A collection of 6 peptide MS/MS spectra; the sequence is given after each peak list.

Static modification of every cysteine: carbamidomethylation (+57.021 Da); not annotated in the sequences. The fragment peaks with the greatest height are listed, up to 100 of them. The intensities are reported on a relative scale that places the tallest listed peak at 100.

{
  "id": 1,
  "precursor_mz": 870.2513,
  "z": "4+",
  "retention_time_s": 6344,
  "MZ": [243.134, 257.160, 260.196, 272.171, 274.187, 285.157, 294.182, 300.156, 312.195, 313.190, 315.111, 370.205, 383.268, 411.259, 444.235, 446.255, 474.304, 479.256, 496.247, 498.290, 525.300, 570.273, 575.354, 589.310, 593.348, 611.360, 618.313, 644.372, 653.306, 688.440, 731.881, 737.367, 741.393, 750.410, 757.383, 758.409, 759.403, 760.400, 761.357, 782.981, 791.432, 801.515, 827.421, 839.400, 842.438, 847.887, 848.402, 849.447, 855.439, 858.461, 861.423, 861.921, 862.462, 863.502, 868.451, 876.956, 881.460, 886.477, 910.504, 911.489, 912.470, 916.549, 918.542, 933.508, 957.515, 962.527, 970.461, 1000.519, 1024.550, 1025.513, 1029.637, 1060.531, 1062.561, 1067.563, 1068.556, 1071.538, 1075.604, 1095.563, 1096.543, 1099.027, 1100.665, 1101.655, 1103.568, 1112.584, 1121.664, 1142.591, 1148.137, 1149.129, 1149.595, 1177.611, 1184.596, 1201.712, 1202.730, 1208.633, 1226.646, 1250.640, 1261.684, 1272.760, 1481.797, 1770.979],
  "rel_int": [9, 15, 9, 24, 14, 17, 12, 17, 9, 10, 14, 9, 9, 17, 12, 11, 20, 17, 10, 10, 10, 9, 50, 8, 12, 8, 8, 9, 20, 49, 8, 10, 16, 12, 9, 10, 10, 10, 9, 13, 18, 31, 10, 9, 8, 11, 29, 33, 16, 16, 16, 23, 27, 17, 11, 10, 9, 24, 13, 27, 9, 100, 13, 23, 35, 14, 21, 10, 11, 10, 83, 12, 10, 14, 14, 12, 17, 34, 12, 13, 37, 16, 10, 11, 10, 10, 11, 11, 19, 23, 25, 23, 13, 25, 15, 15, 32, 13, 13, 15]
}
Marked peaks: y8 916.549, y9 1029.637, y5 575.354, y6 688.440, y10 1100.665, y7 801.515, y11 1201.712, y4 474.304, int AID 300.156, int PTLV 411.259, y2-NH3 257.160, y17 1770.979, y2 274.187, y12 1272.760, int IPT-H2O 294.182, y22++ 1148.137, int PADKI 525.300, int PTLVS 498.290, int IPT 312.195, int PAGLCA 570.273
Possible identities:
1. LIPTLVSIM(+15.99)QAPADKIPAGLCATAIDILTTVVR	highly likely
Theoretical neutral mass: 3476.9350 Da
Bond coverage: 12 of 32
Protein match: Importin-9 (IPO9, Q96P70)
Protein positions: 647-679
Order taken from the database: L1-A11, P12-I16, P17-C21, T30-V31, V32-R33

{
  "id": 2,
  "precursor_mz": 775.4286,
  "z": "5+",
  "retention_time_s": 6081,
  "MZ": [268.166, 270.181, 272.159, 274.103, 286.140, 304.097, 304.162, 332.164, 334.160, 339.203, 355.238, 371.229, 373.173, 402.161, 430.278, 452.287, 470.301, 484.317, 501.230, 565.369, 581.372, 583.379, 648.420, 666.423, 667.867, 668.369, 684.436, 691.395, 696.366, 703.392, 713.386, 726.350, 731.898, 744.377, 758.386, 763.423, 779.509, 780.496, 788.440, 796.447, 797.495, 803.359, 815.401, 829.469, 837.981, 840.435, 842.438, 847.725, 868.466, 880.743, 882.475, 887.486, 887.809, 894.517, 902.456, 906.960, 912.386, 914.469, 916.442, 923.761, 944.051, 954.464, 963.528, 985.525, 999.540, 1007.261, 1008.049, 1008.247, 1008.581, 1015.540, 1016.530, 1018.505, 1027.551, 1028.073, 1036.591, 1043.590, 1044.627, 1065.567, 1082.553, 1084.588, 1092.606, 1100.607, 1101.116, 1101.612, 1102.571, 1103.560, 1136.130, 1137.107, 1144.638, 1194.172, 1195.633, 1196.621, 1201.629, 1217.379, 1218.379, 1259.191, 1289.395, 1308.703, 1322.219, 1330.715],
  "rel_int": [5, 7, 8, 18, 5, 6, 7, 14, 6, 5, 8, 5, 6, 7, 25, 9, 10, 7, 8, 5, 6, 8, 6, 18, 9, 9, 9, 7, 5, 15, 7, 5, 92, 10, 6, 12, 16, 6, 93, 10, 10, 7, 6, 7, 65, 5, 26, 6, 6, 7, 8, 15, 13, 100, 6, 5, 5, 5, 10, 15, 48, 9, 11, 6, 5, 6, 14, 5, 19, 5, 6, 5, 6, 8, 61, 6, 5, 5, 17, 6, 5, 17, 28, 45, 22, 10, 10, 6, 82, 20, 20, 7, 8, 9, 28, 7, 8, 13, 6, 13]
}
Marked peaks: y17++ 894.517, y15++ 788.440, y14++ 731.898, y22++ 1144.638, y16++ 837.981, y20++ 1036.591, y18++ 944.051, y10-H2O 1101.612, y21++ 1101.116, y4 430.278, y23++ 1194.172, int GSE 274.103, b7-H2O 666.423, b11 1100.607, b8-H2O 779.509, y13++ 703.392, y26+++ 887.486, y26++ 1330.715, y22+++ 763.423, y9 963.528, y22-NH3++ 1136.130, y23+++ 796.447, b5 470.301, y12++ isotope 668.369, y12++ 667.867, b5-H2O 452.287, b7 684.436, b6 583.379, int ASL 272.159, y20-NH3++ 1028.073, y16-NH3++ 829.469, int SEGQ 402.161, b3 270.181, y20+++ 691.395, int MDG 304.097, b10 1043.590, y26-NH3++ 1322.219, int GSEV 373.173, y25+++ 868.466, b4-H2O 339.203, b6-H2O 565.369, int VASL 371.229, y21-NH3++ 1092.606, int DGI 286.140
Possible identities:
1. VVASLLTLMDGIGSEVSEGQVLVLGATNRPHALDAALR	almost certain
Theoretical neutral mass: 3872.0830 Da
Bond coverage: 21 of 37
Protein match: ATPase family gene 2 protein homolog A (AFG2A, Q8NB90)
Protein positions: 473-510
Order taken from the database: V1-A3, S4-L5, L8-D10, S14-E15, G19-Q20, T27-R29, P30-D34, A35-R38

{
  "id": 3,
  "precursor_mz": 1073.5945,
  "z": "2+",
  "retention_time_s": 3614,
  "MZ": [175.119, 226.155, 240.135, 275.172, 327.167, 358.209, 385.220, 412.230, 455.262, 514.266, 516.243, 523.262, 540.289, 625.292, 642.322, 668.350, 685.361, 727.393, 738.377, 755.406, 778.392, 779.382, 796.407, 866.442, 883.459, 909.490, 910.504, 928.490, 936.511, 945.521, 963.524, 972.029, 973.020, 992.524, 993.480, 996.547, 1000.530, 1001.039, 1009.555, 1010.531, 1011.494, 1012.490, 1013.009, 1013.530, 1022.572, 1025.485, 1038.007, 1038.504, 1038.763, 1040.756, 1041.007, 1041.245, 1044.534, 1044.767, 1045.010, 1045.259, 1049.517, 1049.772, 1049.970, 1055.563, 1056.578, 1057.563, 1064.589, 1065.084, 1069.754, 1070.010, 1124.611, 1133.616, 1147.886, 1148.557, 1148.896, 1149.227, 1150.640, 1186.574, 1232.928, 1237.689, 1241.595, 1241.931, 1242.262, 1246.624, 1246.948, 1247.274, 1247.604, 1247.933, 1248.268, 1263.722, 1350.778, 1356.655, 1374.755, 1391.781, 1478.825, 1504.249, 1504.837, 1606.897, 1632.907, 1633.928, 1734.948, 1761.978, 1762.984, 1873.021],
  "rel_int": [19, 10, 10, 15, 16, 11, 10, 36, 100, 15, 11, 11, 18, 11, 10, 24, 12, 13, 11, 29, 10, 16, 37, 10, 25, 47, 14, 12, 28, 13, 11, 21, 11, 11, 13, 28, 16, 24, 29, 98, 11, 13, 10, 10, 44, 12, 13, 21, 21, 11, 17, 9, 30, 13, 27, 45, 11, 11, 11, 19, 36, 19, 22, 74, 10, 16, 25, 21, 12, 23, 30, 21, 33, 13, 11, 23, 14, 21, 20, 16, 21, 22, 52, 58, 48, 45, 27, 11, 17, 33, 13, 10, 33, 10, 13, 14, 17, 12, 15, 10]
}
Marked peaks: parent-NH3++ 1065.084, y8 909.490, y11 1263.722, y9 1022.572, y7 796.407, y4 412.230, y10 1150.640, y12 1391.781, b6 755.406, y17++ 1009.555, b8 996.547, b15++ 936.511, b11 1350.778, b7 883.459, b9 1124.611, y17-NH3++ 1001.039, y6 668.350, b10 1237.689, parent-H2O++ 1064.589, y10-NH3 1133.616, b16++ 972.029, y5 540.289, b14 1734.948, y12-NH3 1374.755, b17++ 1000.530, y7-NH3 779.382, y3 275.172, y15 isotope 1762.984, b4 514.266, b12 1478.825, y16++ 945.521, y14 1632.907, y15 1761.978, b5-NH3 625.292, b16-NH3++ 963.524, y5-NH3 523.262, b6-NH3 738.377, b5 642.322, b7-NH3 866.442, b3 385.220, b2-NH3 240.135, b13 1606.897
Possible identities:
1. KQQEQLQLQLLQQQHAGK	almost certain
Theoretical neutral mass: 2145.1654 Da
Bond coverage: 17 of 17
Protein match: Forkhead box protein P1 (FOXP1, Q9H334)
Protein positions: 149-166
Order taken from the database: none

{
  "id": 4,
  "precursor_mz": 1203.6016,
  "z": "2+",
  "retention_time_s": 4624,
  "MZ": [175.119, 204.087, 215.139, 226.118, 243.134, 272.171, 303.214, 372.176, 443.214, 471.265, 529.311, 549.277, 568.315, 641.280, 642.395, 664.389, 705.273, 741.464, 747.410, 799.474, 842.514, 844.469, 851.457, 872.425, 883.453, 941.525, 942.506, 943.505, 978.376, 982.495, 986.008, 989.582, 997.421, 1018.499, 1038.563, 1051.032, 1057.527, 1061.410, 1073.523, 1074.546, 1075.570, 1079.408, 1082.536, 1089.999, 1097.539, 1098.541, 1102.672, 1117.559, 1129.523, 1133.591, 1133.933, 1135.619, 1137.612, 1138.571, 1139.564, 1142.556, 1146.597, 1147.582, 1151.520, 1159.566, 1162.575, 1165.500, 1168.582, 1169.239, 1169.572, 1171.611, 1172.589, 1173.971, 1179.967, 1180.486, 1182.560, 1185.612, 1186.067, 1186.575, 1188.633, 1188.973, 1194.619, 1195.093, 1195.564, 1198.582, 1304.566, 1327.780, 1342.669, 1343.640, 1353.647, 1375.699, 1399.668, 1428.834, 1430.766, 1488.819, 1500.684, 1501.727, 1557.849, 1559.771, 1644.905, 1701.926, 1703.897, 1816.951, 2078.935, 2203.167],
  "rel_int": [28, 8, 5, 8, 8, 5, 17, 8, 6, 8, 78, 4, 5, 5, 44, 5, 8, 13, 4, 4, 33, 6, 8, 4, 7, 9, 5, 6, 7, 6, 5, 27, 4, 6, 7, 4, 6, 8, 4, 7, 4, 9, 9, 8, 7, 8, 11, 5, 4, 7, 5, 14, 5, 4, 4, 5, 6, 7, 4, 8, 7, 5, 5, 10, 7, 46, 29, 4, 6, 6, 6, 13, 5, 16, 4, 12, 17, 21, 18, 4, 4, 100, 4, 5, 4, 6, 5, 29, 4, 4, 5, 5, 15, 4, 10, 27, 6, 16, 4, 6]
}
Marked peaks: y11 1327.780, y4 529.311, y5 642.395, y7 842.514, y12 1428.834, y1 175.119, y15 1701.926, y8 989.582, parent-NH3++ 1195.093, y2 303.214, y16 1816.951, y13 1557.849, y6 741.464, y9 1102.672, y14 1644.905, b10 1079.408, y19++ 1082.536, b2 243.134, int PQ 226.118, b10-H2O 1061.410, y15++ 851.457, b3 372.176, b6 705.273, b9 978.376, b4 443.214, y17++ 982.495, b14-CH4SO 1500.684, a2 215.139, y11++ 664.389, b6-CH4SO 641.280, y19-H2O++ 1073.523
Possible identities:
1. IEEAM(+15.99)DGSETPQLFTVLPEKR	almost certain
Theoretical neutral mass: 2405.1784 Da
Bond coverage: 17 of 20
Protein match: Splicing factor 3B subunit 2 (SF3B2, Q13435)
Protein positions: 771-791
Order taken from the database: I1-E2, P11-Q12, P18-E19

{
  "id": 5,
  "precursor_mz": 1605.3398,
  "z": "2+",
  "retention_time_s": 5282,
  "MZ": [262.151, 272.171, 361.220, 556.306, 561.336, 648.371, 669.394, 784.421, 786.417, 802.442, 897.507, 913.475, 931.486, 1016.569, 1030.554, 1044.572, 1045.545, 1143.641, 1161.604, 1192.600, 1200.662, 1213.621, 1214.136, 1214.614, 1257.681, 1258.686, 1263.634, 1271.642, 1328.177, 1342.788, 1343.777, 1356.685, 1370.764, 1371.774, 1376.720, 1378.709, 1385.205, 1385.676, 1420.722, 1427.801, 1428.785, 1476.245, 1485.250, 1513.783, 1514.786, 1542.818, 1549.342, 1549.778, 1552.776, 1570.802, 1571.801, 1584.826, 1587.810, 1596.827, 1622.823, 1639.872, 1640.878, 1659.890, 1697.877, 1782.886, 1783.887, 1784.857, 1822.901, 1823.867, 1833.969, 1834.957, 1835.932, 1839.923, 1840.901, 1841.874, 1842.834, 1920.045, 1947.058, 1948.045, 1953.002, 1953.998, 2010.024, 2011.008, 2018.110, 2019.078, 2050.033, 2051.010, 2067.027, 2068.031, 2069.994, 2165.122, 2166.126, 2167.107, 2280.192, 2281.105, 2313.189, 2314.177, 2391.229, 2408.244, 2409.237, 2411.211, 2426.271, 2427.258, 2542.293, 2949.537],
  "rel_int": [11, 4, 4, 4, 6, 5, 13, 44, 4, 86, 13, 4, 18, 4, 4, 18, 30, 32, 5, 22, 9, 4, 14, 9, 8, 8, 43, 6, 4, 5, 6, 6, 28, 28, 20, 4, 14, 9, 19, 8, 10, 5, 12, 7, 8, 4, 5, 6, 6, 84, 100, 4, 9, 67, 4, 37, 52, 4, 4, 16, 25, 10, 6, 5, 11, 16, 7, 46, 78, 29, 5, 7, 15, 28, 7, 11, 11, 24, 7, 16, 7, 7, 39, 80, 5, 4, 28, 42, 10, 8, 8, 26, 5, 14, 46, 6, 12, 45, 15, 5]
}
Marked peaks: y15 isotope 1571.801, y8 802.442, y15 1570.802, y21 isotope 2068.031, parent-NH3++ 1596.827, b17 isotope 1640.878, y18 1839.923, y24-NH3 2409.237, b8 784.421, y12 1263.634, y21 2067.027, b17 1639.872, b11 1143.641, y10 1045.545, b14 isotope 1371.774, y22 2166.126, b14 1370.764, y17 isotope 1783.887, y11 1192.600, y13 1376.720, b10 1044.572, y9 931.486, y17 1782.886, b19 isotope 1834.957, b20 1947.058, b24 2408.244, b9 897.507, b7 669.394, y24 2426.271, y19 isotope 1953.998, y20 2010.024, y2 262.151, b19 1833.969, b12 1200.662, y14 isotope 1514.786, b13 isotope 1258.686, b13 1257.681, y23 2313.189, b15 1427.801, y21-NH3 2050.033, y14 1513.783, y19 1953.002, y18-NH3 1822.901, y15-H2O 1552.776, y5 561.336, y6 648.371, b24-NH3 2391.229, y30-NH3++ 1476.245, y3 361.220, b17-NH3 1622.823, b6 556.306, y9-H2O 913.475, y24++ 1213.621, b22 2165.122
Possible identities:
1. IKEAGGIDLFVGGIGPDGHIAFNEPGSSLVSR	almost certain
Theoretical neutral mass: 3208.6517 Da
Bond coverage: 22 of 31
Protein match: Glucosamine-6-phosphate deaminase 2 (GNPDA2, Q8TDQ7)
Protein positions: 125-156
Order taken from the database: I1-G6, P16-D17, P25-G26, S28-L29, S31-R32

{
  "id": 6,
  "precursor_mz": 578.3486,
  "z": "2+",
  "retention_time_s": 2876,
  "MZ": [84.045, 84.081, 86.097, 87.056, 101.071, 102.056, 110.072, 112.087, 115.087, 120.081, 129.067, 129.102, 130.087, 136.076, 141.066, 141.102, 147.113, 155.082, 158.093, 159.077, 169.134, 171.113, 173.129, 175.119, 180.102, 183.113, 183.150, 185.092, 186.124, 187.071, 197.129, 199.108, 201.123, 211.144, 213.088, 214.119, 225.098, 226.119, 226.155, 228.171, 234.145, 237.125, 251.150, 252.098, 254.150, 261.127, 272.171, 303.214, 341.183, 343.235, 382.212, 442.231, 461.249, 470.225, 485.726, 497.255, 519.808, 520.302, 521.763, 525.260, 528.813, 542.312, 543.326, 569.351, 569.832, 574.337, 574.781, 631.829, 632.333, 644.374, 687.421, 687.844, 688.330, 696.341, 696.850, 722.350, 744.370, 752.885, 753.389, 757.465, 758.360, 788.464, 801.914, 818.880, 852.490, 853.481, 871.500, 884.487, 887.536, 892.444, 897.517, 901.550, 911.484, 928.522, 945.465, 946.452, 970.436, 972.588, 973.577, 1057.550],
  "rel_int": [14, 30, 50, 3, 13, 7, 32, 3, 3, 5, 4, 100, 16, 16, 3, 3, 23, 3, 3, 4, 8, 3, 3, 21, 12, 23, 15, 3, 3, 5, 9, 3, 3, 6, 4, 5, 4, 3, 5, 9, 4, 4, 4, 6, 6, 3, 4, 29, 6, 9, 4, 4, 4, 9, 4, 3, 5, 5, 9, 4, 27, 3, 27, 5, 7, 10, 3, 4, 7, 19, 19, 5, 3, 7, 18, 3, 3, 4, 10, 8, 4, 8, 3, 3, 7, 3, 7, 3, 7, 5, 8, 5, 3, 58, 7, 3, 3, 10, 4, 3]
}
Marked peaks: y9 928.522, imm(L/I) 86.097, imm(K-NH3) 84.081, y10++ 528.813, y5 543.326, y1 175.119, y6 644.374, b2 228.171, y7 757.465, parent-NH3++ 569.832, y8 871.500, b2-NH3 211.144, y10-H2O++ 519.808, y10-NH3++ 520.302, b4-NH3 382.212, imm(N) 87.056, imm(R-NH3) 112.087, y1-NH3 158.093, y8-H2O 853.481
Possible identities:
1. VKGNLTPLTGR	almost certain
Theoretical neutral mass: 1154.6772 Da
Bond coverage: 7 of 10
Protein match: Surfeit locus protein 6 (SURF6, O75683)
Protein positions: 224-234
Order taken from the database: P7-G10

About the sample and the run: The sample originates from Homo sapiens. Sample details: material: anti-Flag immunoprecipitate from whole-cell lysate; extract: Flag affinity pull-down, SDS-PAGE gel bands. Protease used: trypsin. Acquisition: HCD on Q Exactive HF.